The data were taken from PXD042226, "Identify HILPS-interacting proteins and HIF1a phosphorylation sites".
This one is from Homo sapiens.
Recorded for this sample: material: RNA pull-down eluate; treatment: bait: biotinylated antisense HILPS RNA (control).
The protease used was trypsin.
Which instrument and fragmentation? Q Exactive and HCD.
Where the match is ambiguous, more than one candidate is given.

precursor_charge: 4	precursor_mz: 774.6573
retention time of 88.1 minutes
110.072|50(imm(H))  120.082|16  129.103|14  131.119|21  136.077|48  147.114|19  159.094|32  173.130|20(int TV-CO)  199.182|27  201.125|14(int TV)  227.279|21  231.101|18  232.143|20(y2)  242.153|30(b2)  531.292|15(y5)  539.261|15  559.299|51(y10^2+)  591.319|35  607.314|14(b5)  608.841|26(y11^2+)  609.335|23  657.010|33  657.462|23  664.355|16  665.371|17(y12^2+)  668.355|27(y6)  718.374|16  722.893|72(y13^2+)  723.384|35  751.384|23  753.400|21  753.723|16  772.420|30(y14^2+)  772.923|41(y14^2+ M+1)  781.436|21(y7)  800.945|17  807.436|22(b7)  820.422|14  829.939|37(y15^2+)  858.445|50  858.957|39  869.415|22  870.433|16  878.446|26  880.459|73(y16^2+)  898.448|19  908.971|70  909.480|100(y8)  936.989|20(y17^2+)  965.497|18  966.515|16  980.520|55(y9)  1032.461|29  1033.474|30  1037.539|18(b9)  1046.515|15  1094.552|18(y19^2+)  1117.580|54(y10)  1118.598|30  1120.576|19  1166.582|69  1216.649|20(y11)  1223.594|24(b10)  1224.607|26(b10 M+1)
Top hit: LQVEHTVTEE[Carbamidomethyl]ITDVDLVHAQIHVAEGR
P(correct): 35%
Other contenders: LQVEHTVTEEITD[Carbamidomethyl]VDLVHAQIHVAEGR - 20%; LQVEHTVTE[Carbamidomethyl]EITDVDLVHAQIHVAEGR - 15%; something else - 30%
Localization is not certain.
Precursor neutral mass: 3094.600 Da